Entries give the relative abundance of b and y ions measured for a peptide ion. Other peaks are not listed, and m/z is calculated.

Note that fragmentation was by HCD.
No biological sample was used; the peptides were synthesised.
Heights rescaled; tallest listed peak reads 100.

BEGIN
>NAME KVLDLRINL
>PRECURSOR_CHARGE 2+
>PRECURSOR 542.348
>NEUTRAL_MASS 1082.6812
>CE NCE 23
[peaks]
    moz: 132.102, int: 2, ann: y1
    moz: 228.171, int: 32, ann: b2
    moz: 246.145, int: 4, ann: y2
    moz: 341.255, int: 11, ann: b3
    moz: 359.229, int: 2, ann: y3
    moz: 363.237, int: 1, ann: b6 2+
    moz: 419.779, int: 2, ann: b7 2+
    moz: 428.766, int: 1, ann: y7 2+
    moz: 456.282, int: 30, ann: b4
    moz: 476.801, int: 20, ann: b8 2+
    moz: 478.300, int: 2, ann: y8 2+
    moz: 515.330, int: 7, ann: y4
    moz: 569.366, int: 4, ann: b5
    moz: 628.414, int: 51, ann: y5
    moz: 725.467, int: 3, ann: b6
    moz: 743.441, int: 27, ann: y6
    moz: 838.551, int: 3, ann: b7
    moz: 856.525, int: 100, ann: y7
    moz: 955.594, int: 54, ann: y8
END

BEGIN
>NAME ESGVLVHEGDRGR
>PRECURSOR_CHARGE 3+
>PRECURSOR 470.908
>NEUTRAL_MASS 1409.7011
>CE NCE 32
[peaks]
    moz: 175.119, int: 4, ann: y1
    moz: 194.624, int: 3, ann: y3 2+
    moz: 217.082, int: 3, ann: b2
    moz: 232.140, int: 3, ann: y2
    moz: 274.103, int: 3, ann: b3
    moz: 280.649, int: 4, ann: y5 2+
    moz: 345.170, int: 9, ann: y6 2+
    moz: 388.242, int: 8, ann: y3
    moz: 413.699, int: 47, ann: y7 2+
    moz: 454.727, int: 5, ann: b9 2+
    moz: 463.234, int: 61, ann: y8 2+
    moz: 519.776, int: 100, ann: y9 2+
    moz: 560.290, int: 4, ann: y5
    moz: 569.310, int: 9, ann: y10 2+
    moz: 597.821, int: 35, ann: y11 2+
    moz: 641.337, int: 15, ann: y12 2+
    moz: 689.333, int: 3, ann: y6
    moz: 826.391, int: 2, ann: y7
END

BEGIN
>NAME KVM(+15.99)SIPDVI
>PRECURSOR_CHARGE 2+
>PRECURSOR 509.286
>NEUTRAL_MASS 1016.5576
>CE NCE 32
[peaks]
    moz: 132.102, int: 71, ann: y1
    moz: 231.170, int: 13, ann: y2
    moz: 375.206, int: 4, ann: b3
    moz: 443.250, int: 10, ann: y4
    moz: 575.322, int: 53, ann: b5
    moz: 672.375, int: 3, ann: b6
    moz: 787.402, int: 100, ann: b7
    moz: 790.401, int: 4, ann: y7
    moz: 886.470, int: 17, ann: b8
END

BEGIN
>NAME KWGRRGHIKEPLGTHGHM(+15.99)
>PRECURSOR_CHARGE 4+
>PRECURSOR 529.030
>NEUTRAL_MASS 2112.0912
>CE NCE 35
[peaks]
    moz: 166.053, int: 14, ann: y1
    moz: 249.100, int: 4, ann: y4 2+
    moz: 299.624, int: 2, ann: y5 2+
    moz: 303.112, int: 2, ann: y2
    moz: 328.134, int: 2, ann: y6 2+
    moz: 360.134, int: 4, ann: y3
    moz: 416.907, int: 3, ann: b10 3+
    moz: 433.203, int: 6, ann: y8 2+
    moz: 439.746, int: 1, ann: b7 2+
    moz: 449.258, int: 11, ann: b11 3+
    moz: 486.953, int: 8, ann: b12 3+
    moz: 496.288, int: 1, ann: b8 2+
    moz: 497.193, int: 5, ann: y4
    moz: 505.960, int: 1, ann: b13 3+
    moz: 529.272, int: 100, ann: y14 3+
    moz: 560.336, int: 5, ann: b9 2+
    moz: 585.329, int: 2, ann: b15 3+
    moz: 604.336, int: 2, ann: b16 3+
    moz: 624.857, int: 15, ann: b10 2+
    moz: 650.022, int: 7, ann: b17 3+
    moz: 655.262, int: 9, ann: y6
    moz: 729.926, int: 4, ann: b12 2+
    moz: 758.436, int: 2, ann: b13 2+
    moz: 906.000, int: 2, ann: b16 2+
END

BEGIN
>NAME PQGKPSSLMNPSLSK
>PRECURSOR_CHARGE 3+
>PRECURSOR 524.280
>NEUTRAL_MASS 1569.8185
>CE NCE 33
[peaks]
    moz: 147.113, int: 17, ann: y1
    moz: 226.119, int: 30, ann: b2
    moz: 234.145, int: 37, ann: y2
    moz: 254.648, int: 1, ann: b5 2+
    moz: 266.160, int: 11, ann: y5 2+
    moz: 283.140, int: 9, ann: b3
    moz: 323.182, int: 3, ann: y6 2+
    moz: 341.680, int: 4, ann: b7 2+
    moz: 347.229, int: 14, ann: y3
    moz: 398.222, int: 11, ann: b8 2+
    moz: 411.235, int: 19, ann: b4
    moz: 434.261, int: 12, ann: y4
    moz: 463.742, int: 7, ann: b9 2+
    moz: 520.763, int: 11, ann: b10 2+
    moz: 531.314, int: 100, ann: y5
    moz: 569.290, int: 4, ann: b11 2+
    moz: 580.803, int: 13, ann: y11 2+
    moz: 612.806, int: 3, ann: b12 2+
    moz: 644.850, int: 5, ann: y12 2+
    moz: 645.357, int: 51, ann: y6
    moz: 673.361, int: 6, ann: y13 2+
    moz: 682.352, int: 6, ann: b7
    moz: 737.390, int: 6, ann: y14 2+
    moz: 776.397, int: 48, ann: y7
    moz: 795.436, int: 13, ann: b8
    moz: 889.481, int: 11, ann: y8
    moz: 926.476, int: 9, ann: b9
    moz: 976.513, int: 10, ann: y9
    moz: 1040.519, int: 6, ann: b10
    moz: 1063.545, int: 6, ann: y10
    moz: 1160.598, int: 24, ann: y11
END

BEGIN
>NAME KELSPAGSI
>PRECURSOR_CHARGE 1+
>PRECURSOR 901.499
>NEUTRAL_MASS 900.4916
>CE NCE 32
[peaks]
    moz: 219.134, int: 8, ann: y2
    moz: 258.145, int: 14, ann: b2
    moz: 444.245, int: 100, ann: y5
    moz: 458.261, int: 36, ann: b4
    moz: 531.277, int: 29, ann: y6
    moz: 626.351, int: 6, ann: b6
    moz: 683.372, int: 10, ann: b7
    moz: 770.404, int: 12, ann: b8
END

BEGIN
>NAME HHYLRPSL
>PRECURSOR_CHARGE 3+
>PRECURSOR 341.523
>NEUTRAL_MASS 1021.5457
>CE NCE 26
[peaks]
    moz: 110.071, int: 48, ann: imm(H)
    moz: 132.102, int: 28, ann: y1
    moz: 138.066, int: 21, ann: b2 2+
    moz: 219.134, int: 11, ann: y2
    moz: 219.598, int: 3, ann: b3 2+
    moz: 275.125, int: 93, ann: b2
    moz: 316.187, int: 17, ann: y3
    moz: 354.190, int: 52, ann: b5 2+
    moz: 374.721, int: 3, ann: y6 2+
    moz: 402.717, int: 11, ann: b6 2+
    moz: 438.188, int: 27, ann: b3
    moz: 443.251, int: 2, ann: y7 2+
    moz: 446.233, int: 100, ann: b7 2+
    moz: 472.288, int: 68, ann: y4
    moz: 551.273, int: 4, ann: b4
    moz: 585.372, int: 49, ann: y5
    moz: 707.374, int: 2, ann: b5
    moz: 748.435, int: 14, ann: y6
END

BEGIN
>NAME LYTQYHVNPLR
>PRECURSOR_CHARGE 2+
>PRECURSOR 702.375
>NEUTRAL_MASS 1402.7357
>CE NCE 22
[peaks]
    moz: 175.119, int: 15, ann: y1
    moz: 277.155, int: 8, ann: b2
    moz: 385.256, int: 24, ann: y3
    moz: 499.299, int: 32, ann: y4
    moz: 513.778, int: 17, ann: y8 2+
    moz: 564.301, int: 100, ann: y9 2+
    moz: 598.367, int: 24, ann: y5
    moz: 645.833, int: 9, ann: y10 2+
    moz: 669.324, int: 10, ann: b5
    moz: 735.426, int: 43, ann: y6
    moz: 806.383, int: 16, ann: b6
    moz: 898.489, int: 28, ann: y7
    moz: 905.452, int: 25, ann: b7
    moz: 1019.495, int: 29, ann: b8
    moz: 1026.548, int: 9, ann: y8
    moz: 1127.596, int: 22, ann: y9
    moz: 1229.631, int: 18, ann: b10
END

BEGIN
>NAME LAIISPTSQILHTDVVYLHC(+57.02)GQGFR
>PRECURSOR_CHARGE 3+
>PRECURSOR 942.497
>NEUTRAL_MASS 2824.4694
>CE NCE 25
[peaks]
    moz: 175.119, int: 16, ann: y1
    moz: 185.128, int: 31, ann: b2
    moz: 298.213, int: 74, ann: b3
    moz: 411.297, int: 18, ann: b4
    moz: 498.329, int: 19, ann: b5
    moz: 569.267, int: 6, ann: y9 2+
    moz: 618.801, int: 5, ann: y10 2+
    moz: 668.335, int: 9, ann: y11 2+
    moz: 724.320, int: 7, ann: y6
    moz: 844.902, int: 4, ann: y14 2+
    moz: 861.378, int: 15, ann: y7
    moz: 901.444, int: 11, ann: y15 2+
    moz: 957.986, int: 8, ann: y16 2+
    moz: 1065.531, int: 8, ann: y18 2+
    moz: 1137.526, int: 11, ann: y9
    moz: 1164.581, int: 100, ann: y20 2+
    moz: 1208.097, int: 98, ann: y21 2+
    moz: 1264.639, int: 36, ann: y22 2+
    moz: 1321.181, int: 9, ann: y23 2+
END